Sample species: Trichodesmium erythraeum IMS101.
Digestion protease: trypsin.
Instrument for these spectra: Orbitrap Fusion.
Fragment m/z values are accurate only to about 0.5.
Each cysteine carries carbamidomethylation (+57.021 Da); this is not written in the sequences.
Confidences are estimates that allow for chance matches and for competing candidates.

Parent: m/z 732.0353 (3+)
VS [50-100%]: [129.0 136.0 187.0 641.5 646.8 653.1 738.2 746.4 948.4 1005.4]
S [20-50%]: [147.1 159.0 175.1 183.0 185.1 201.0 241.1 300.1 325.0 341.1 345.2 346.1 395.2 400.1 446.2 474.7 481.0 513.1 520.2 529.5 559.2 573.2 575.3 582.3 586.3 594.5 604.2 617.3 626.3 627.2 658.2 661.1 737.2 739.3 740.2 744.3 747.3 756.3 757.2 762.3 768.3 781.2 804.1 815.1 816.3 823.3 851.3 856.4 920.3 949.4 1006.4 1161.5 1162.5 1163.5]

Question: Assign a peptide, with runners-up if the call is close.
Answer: AIQEEADYIGVGPIYETPTK
Posterior probability: 99%

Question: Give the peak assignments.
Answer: 738.2 -> y6, 1005.4 -> y9, 136.0 -> imm Y, 948.4 -> y8, 129.0 -> y1-H2O, 575.3 -> y5, 446.2 -> y4, 185.1 -> b2, 920.3 -> b8, 345.2 -> y3, 586.3 -> b11-H2O(2+), 949.4 -> y8 isotope, 147.1 -> y1, 474.7 -> y8(2+), 1006.4 -> y9 isotope, 851.3 -> y7, 739.3 -> y6 isotope, 757.2 -> b7, 1161.5 -> y11

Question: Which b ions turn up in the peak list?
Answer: b2, b7 and b8.